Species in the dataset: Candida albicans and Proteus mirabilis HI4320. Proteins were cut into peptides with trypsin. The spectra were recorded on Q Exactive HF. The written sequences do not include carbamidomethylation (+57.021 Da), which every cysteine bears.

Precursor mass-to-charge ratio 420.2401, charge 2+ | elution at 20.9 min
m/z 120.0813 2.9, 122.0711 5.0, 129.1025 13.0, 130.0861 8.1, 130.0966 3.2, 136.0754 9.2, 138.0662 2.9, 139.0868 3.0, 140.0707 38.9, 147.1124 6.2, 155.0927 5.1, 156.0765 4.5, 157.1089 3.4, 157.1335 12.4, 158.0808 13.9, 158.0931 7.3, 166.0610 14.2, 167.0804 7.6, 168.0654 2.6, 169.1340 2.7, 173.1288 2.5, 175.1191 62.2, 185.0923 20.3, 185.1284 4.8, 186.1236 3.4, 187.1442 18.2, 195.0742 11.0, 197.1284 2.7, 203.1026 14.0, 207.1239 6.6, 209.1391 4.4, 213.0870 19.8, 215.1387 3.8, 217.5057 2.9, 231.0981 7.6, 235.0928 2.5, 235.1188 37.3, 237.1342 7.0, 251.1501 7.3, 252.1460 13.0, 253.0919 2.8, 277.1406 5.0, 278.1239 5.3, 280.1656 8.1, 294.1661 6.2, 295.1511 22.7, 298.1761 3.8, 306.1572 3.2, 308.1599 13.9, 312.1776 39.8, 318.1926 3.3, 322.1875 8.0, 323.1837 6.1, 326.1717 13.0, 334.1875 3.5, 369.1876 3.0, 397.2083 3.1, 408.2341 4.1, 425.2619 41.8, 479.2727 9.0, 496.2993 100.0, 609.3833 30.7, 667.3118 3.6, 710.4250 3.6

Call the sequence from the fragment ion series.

In neutral form, the 2+ precursor at m/z 420.2401 has a mass of 838.466 Da.

We read the y series from the C-terminus, starting from water plus a proton (19.018):
y1 175.1191: +156.1013 = R
y2 312.1776: +137.0585 = H
y3 425.2619: +113.0843 = L/I
y4 496.2993: +71.0374 = A
y5 609.3833: +113.0840 = L/I
y6 710.4250: +101.0417 = T
MH+ exceeds the last y ion by 129.05, corresponding to E

The spectrum matches ETIAIHR, whose calculated mass is 838.466 Da. These steps cannot tell L from I.

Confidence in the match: 99%
Marked peaks:
y4 496.2993
y1 175.1191
y3 425.2619
y2 312.1776
y5 609.3833
y2-NH3 295.1511
b2-H2O 213.0870
TI-CO internal 187.1442
a2 203.1026
b3-H2O 326.1717
IA-CO internal 157.1335
y4-NH3 479.2727
AIH internal 322.1875
b2 231.0981
y1-NH3 158.0931
IH internal 251.1501
y2-H2O 294.1661
IA internal 185.1284
y3-NH3 408.2341
TI internal 215.1387
y6 710.4250
y1-H2O 157.1089
b4-H2O 397.2083
TI-H2O internal 197.1284